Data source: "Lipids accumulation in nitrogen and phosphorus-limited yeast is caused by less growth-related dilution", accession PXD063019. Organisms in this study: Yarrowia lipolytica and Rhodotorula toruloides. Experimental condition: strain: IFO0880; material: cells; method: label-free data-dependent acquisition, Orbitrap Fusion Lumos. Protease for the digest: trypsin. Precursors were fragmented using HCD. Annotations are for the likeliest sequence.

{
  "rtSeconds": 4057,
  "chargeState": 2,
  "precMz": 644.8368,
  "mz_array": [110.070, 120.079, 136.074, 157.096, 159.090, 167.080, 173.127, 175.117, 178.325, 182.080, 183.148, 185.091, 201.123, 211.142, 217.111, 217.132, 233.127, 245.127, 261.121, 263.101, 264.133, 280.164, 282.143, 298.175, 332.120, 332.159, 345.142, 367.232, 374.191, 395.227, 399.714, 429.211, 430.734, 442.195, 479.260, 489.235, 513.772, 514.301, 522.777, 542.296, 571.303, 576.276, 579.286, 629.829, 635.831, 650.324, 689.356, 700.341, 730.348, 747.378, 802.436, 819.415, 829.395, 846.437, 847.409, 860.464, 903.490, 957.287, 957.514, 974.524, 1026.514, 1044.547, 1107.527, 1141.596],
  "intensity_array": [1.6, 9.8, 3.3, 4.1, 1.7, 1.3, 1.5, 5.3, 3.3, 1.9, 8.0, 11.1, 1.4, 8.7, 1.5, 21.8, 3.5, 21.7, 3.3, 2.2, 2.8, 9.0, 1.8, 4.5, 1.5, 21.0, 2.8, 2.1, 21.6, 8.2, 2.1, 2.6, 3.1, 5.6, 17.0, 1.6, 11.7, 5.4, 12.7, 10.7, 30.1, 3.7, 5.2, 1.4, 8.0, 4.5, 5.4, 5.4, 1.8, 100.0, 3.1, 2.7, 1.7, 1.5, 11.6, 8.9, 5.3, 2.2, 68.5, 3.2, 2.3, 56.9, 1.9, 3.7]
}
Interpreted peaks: 175.117 (y1); 579.286 (y5); 650.324 (y6); 747.378 (y7); 374.191 (y7++); 860.464 (y8); 430.734 (y8++); 957.514 (y9); 479.260 (y9++); 1044.547 (y10); 522.777 (y10++); 1141.596 (y11); 571.303 (y11++); 245.127 (b2); 332.159 (b3); 429.211 (b4); 542.296 (b5); 730.348 (y7-NH3); 513.772 (y10-H2O++); 217.132 (a2); 514.301 (a5); 635.831 (precursor-H2O++); 157.096 (int PS-CO); 167.080 (int PS-H2O); 183.148 (int PL-CO); 185.091 (int PS); 211.142 (int PL); 264.133 (int PSP-H2O); 280.164 (int SPL-H2O); 282.143 (int PSP); 298.175 (int SPL); 395.227 (int PSPL); 120.079 (imm. F)
Leading candidate: FPSPLPAGAFER
Confidence in the match: 0.99
Matched intensity: 85% | Residues whose order the peaks leave open: G8-E11
Apparently also in the isolation window: VDVATILSAGADR [z=2] - 576.276 (y6); 689.356 (y7); 802.436 (y8); 903.490 (y9); 974.524 (y10)